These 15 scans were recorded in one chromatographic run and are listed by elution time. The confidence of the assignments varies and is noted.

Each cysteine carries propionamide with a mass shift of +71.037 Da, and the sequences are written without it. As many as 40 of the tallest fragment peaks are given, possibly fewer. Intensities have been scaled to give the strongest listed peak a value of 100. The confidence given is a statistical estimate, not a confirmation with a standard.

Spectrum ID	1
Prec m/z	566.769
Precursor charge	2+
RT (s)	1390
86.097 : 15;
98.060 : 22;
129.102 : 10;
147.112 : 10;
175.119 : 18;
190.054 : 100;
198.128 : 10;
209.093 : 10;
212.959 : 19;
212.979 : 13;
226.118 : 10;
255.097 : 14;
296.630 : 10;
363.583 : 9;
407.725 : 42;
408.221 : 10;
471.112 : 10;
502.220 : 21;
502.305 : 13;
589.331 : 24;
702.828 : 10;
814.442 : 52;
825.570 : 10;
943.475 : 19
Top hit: [Acetyl]-M[Oxidation]EPQSQNLK, very strong, 99%
What each peak is: y1 147.11, y5 589.33, y7 814.44, y7^2 407.73, b1 190.05, y1-H2O 129.10, b2-CH4SO 255.10, internal-PQ 226.12, imm L/I 86.10

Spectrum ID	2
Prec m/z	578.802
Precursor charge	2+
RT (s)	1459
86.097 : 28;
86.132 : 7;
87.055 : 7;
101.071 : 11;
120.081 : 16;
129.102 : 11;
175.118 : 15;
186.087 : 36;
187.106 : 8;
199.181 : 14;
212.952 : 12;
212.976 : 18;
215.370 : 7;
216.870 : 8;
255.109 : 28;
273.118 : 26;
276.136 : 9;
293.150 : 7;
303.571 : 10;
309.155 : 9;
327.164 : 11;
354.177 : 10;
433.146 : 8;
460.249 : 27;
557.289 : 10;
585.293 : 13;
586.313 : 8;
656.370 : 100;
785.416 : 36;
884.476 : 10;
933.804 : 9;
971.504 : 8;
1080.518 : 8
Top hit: ANSVEPVPSTR, very strong, 99%
What each peak is: y1 175.12, y4 460.25, y6 656.37, y7 785.42, y8 884.48, y9 971.50, b2 186.09, b3 273.12, b3-H2O 255.11, b4-H2O 354.18, internal-SV 187.11, imm N 87.06

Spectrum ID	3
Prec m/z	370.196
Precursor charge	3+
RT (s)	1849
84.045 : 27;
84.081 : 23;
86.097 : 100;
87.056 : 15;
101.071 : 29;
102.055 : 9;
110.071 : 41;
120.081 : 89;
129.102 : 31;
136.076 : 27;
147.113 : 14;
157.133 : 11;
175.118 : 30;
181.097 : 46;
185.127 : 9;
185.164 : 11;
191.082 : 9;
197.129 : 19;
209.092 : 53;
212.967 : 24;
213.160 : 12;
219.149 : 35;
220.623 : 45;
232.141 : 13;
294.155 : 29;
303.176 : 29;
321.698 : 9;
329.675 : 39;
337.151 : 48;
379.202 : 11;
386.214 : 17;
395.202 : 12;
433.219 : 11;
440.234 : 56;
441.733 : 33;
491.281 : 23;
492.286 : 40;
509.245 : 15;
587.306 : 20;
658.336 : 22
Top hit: NTVIATGGYGR, strong, 90%
What each peak is: y1 175.12, y2 232.14, y3 395.20, y5 509.25, a1 87.06, imm L/I 86.10, imm Y 136.08

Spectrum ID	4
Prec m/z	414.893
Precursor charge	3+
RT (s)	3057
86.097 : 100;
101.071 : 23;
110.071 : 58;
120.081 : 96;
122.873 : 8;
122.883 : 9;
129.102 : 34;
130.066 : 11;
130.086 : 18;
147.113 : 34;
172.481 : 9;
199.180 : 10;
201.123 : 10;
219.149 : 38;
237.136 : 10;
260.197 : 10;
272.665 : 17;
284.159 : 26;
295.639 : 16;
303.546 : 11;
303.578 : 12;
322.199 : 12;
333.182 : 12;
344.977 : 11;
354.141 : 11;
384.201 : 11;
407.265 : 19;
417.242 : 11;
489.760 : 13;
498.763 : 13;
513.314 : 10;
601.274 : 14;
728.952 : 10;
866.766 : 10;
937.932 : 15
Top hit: FVHTDVHFLK, very strong, 99%
What each peak is: y1 147.11, y2 260.20, y3 407.27, y4^2 272.67, y5^2 322.20, y8^2 498.76, b3 384.20, y1-H2O 129.10, y1-NH3 130.09, y8-H2O^2 489.76, a2 219.15, internal-VH 237.14, internal-HTD 354.14, imm L/I 86.10, imm H 110.07, imm F 120.08

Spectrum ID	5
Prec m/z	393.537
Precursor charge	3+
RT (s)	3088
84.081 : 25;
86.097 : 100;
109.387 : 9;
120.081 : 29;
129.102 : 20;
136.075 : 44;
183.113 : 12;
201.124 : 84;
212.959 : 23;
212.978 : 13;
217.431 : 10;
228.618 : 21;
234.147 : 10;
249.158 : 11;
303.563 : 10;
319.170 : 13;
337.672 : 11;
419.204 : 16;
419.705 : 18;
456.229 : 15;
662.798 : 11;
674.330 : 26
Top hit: DLIYAFHGSR, strong, 90%
What each peak is: y3 319.17, y4 456.23, y4^2 228.62, y6 674.33, y6^2 337.67, y7^2 419.20, a2 201.12, imm L/I 86.10, imm F 120.08, imm Y 136.08

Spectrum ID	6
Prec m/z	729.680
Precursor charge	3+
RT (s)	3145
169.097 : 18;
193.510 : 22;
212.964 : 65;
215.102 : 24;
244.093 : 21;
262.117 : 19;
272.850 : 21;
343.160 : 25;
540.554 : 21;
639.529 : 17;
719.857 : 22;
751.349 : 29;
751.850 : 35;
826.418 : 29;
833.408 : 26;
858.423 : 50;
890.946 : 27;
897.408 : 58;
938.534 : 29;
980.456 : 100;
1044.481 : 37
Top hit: VDQETLTEM[Oxidation]VKPSIDYM[Oxidation]R, strong, 90%
What each peak is: y7 897.41, y12^2 751.35, y14^2 858.42, y17^2 1044.48, b2 215.10, b3 343.16, y7-CH4SO 833.41, y14-CH4SO^2 826.42, y12^2 13C 751.85

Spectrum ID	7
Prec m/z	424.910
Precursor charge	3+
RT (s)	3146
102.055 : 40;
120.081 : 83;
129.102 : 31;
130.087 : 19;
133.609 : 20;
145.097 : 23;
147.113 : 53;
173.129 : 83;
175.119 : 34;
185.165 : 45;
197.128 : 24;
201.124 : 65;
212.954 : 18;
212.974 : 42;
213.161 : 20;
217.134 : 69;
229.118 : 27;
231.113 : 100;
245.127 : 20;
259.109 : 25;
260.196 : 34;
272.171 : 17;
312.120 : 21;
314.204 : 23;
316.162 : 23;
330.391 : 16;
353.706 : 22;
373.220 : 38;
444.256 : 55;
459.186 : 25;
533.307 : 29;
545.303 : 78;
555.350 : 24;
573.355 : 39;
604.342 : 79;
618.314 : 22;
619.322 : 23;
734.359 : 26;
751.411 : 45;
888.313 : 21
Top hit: TVLVSDITATPR, very strong, 99%
What each peak is: y1 175.12, y2 272.17, y3 373.22, y4 444.26, y5 545.30, b2 201.12, b3 314.20, a2 173.13

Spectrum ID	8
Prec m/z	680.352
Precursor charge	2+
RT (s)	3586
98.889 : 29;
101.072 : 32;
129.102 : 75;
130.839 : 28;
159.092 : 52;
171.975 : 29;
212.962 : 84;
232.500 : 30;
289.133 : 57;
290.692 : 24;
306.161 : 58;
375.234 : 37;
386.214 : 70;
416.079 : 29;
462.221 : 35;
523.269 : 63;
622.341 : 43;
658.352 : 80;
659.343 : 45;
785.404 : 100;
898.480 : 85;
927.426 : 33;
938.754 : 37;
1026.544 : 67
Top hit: WFQLYVHPNR, very strong, 99%
What each peak is: y3 386.21, y4 523.27, y5 622.34, y6 785.40, y7 898.48, y8 1026.54, a2 306.16, imm Q 101.07, imm W 159.09

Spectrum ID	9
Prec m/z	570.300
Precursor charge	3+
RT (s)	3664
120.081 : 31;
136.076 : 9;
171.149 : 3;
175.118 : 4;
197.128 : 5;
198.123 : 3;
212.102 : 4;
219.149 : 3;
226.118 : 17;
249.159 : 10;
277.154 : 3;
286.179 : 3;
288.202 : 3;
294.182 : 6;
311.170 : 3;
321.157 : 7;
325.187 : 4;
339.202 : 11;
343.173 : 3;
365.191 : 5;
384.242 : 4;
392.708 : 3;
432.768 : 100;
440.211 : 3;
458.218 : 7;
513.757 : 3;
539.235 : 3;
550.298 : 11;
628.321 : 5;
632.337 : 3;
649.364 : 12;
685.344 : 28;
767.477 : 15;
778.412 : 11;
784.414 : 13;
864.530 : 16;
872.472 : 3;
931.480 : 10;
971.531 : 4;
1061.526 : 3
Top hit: unidentified

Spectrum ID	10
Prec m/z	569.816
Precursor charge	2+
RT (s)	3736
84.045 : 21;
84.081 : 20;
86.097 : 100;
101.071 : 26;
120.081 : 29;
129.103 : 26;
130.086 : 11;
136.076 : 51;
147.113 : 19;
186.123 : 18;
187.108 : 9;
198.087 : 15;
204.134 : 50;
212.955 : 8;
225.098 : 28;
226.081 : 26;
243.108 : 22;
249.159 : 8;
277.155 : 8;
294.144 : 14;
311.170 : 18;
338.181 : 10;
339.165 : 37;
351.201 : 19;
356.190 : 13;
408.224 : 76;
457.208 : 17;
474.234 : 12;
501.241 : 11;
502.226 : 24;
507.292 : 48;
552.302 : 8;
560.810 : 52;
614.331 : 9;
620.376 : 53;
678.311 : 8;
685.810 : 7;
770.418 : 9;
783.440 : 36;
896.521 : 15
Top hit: QNLYLVGFGK, very strong, 99%
What each peak is: y1 147.11, y2 204.13, y3 351.20, y4 408.22, y5 507.29, y6 620.38, y7 783.44, y8 896.52, b2 243.11, b3 356.19, y1-H2O 129.10, y1-NH3 130.09, y2-H2O 186.12, y2-NH3 187.11, b2-H2O 225.10, b2-NH3 226.08, b3-H2O 338.18, b3-NH3 339.17, b4-H2O 501.24, b4-NH3 502.23, b5-H2O 614.33, b7-H2O 770.42, a1 101.07, precursor-H2O^2 560.81, internal-LY-CO 249.16, internal-LY 277.16, imm Q-NH3 84.05, imm K-NH3 84.08, imm L/I 86.10, imm F 120.08, imm Y 136.08

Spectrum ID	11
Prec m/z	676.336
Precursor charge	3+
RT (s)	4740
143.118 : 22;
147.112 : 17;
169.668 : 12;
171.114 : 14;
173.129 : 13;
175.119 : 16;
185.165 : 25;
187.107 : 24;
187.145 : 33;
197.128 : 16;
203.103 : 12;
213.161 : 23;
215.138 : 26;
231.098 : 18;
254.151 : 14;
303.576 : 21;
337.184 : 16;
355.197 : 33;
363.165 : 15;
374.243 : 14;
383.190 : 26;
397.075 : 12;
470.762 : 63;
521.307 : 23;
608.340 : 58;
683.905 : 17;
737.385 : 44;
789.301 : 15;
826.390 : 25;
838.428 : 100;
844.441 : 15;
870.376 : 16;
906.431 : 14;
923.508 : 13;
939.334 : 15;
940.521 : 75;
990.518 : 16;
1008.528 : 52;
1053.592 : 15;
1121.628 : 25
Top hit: EGTIGDM[Oxidation]SVLGITESFQVK, strong, 90%
What each peak is: y1 147.11, y3 374.24, y4 521.31, y5 608.34, y6 737.39, y7 838.43, y9 1008.53, y10 1121.63, y9-H2O 990.52, b4-H2O 383.19, b8-H2O 789.30, internal-SFQ 363.17

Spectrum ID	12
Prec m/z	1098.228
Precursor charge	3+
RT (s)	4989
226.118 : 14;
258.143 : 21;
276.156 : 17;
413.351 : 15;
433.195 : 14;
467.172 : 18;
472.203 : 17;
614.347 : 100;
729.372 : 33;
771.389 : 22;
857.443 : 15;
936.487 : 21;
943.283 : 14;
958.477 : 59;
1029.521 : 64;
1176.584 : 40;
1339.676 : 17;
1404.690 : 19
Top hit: AEVGDVSILVNNAGVVYTSDLFATQDPQIEK, strong, 90%
What each peak is: y2 276.16, y5 614.35, y6 729.37, y7 857.44, y8 958.48, y9 1029.52, y10 1176.58, y12 1404.69, b5 472.20, b8 771.39, b14 1339.68, y2-H2O 258.14, internal-PQ 226.12, internal-YTSD 467.17

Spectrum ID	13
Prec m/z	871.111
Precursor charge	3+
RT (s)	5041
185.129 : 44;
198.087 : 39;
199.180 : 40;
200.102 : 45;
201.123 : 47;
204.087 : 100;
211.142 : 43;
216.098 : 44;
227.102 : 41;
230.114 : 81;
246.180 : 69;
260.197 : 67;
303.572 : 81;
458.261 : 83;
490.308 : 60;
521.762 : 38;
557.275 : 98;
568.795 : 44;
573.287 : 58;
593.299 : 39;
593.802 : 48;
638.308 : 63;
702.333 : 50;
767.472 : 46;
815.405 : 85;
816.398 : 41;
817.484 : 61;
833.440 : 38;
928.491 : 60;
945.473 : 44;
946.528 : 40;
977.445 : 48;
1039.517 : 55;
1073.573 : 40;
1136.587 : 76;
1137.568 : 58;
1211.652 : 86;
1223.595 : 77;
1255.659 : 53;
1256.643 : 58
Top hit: TQIGM[Oxidation]TESLLNALSPSDSLEIFTK, strong, 90%
What each peak is: y9 1039.52, y10 1136.59, y10^2 568.80, y11 1223.60, y23^2 1255.66, b2 230.11, b9 977.45, y4-H2O 490.31

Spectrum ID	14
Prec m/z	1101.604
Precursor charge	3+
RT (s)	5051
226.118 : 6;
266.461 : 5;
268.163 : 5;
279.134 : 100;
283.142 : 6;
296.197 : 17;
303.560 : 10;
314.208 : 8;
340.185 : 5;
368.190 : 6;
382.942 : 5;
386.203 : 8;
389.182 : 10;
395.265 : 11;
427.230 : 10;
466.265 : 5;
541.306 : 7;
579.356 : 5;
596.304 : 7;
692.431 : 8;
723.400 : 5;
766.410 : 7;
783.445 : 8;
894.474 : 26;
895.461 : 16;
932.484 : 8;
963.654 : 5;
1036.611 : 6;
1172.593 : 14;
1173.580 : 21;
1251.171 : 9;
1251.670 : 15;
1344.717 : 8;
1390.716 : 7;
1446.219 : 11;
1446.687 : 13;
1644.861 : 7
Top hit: no peptide assigned

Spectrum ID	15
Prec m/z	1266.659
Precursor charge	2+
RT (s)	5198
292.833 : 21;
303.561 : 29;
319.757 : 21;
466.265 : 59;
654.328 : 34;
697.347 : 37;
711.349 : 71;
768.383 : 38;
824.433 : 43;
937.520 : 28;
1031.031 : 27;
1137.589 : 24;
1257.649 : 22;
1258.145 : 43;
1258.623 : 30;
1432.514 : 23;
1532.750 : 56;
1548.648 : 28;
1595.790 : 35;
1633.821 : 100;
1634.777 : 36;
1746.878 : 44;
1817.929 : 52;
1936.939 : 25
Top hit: LAASEAATAITHQAMQILGGMGYVK, strong, 90%
What each peak is: y4 466.27, y6 654.33, y7 711.35, y8 824.43, y9 937.52, y14 1532.75, y15 1633.82, y16 1746.88, y17 1817.93, y20^2 1031.03, b12 1137.59, b16 1595.79, b8-H2O 697.35, b9-H2O 768.38, precursor-H2O^2 1257.65, precursor-NH3^2 1258.15

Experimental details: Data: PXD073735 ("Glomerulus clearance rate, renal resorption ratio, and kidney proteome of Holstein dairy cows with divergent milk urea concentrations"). The origin of the sample is Bos taurus. Sample details: strain: German Holstein; material: kidney cortex and medulla; medium: total mixed ration, 15% crude protein. Protease: trypsin. Measured on Q Exactive HF.